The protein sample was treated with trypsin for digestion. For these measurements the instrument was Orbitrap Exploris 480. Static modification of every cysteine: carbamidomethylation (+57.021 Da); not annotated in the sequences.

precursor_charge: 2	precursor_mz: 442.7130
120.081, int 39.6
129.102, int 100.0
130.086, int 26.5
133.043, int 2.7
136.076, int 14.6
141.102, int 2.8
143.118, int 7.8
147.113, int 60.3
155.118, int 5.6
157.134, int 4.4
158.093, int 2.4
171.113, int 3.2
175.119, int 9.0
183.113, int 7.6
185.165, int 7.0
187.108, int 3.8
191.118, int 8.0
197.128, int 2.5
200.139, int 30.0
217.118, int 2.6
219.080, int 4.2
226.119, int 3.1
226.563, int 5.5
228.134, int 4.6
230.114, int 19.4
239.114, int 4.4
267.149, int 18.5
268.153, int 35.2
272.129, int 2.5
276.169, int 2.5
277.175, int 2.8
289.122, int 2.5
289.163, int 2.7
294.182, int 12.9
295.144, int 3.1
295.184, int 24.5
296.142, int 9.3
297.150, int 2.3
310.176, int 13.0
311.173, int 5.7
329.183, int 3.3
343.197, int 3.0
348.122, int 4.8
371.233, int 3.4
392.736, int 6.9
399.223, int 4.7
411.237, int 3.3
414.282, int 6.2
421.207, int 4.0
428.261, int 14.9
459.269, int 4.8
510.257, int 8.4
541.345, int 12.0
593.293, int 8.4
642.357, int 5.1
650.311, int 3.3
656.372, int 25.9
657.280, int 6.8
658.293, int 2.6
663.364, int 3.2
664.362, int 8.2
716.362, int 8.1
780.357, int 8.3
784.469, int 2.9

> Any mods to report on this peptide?
Yes. Modification list: oxidation on M3.

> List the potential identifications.
NLM[Oxidation]AEYK
Match probability: 98%
Lower-ranked matches: n/a

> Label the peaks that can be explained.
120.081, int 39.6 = ?
129.102, int 100.0 = y1-H2O+
130.086, int 26.5 = y1-NH3+
133.043, int 2.7 = ?
136.076, int 14.6 = imm Y
141.102, int 2.8 = ?
143.118, int 7.8 = ?
147.113, int 60.3 = y1+
155.118, int 5.6 = ?
157.134, int 4.4 = ?
158.093, int 2.4 = ?
171.113, int 3.2 = ?
175.119, int 9.0 = ?
183.113, int 7.6 = ?
185.165, int 7.0 = ?
187.108, int 3.8 = ?
191.118, int 8.0 = ?
197.128, int 2.5 = ?
200.139, int 30.0 = a2+
217.118, int 2.6 = ?
219.080, int 4.2 = ?
226.119, int 3.1 = ?
226.563, int 5.5 = ?
228.134, int 4.6 = b2+
230.114, int 19.4 = ?
239.114, int 4.4 = ?
267.149, int 18.5 = ?
268.153, int 35.2 = ?
272.129, int 2.5 = ?
276.169, int 2.5 = ?
277.175, int 2.8 = ?
289.122, int 2.5 = ?
289.163, int 2.7 = ?
294.182, int 12.9 = ?
295.144, int 3.1 = ?
295.184, int 24.5 = ?
296.142, int 9.3 = ?
297.150, int 2.3 = ?
310.176, int 13.0 = y2+
311.173, int 5.7 = b3-CH4SO+
329.183, int 3.3 = ?
343.197, int 3.0 = ?
348.122, int 4.8 = int. M[Oxidation]AE
371.233, int 3.4 = ?
392.736, int 6.9 = ?
399.223, int 4.7 = ?
411.237, int 3.3 = ?
414.282, int 6.2 = ?
421.207, int 4.0 = y3-H2O+
428.261, int 14.9 = ?
459.269, int 4.8 = ?
510.257, int 8.4 = y4+
541.345, int 12.0 = ?
593.293, int 8.4 = y5-CH4SO+
642.357, int 5.1 = ?
650.311, int 3.3 = ?
656.372, int 25.9 = ?
657.280, int 6.8 = ?
658.293, int 2.6 = ?
663.364, int 3.2 = ?
664.362, int 8.2 = ?
716.362, int 8.1 = ?
780.357, int 8.3 = ?
784.469, int 2.9 = ?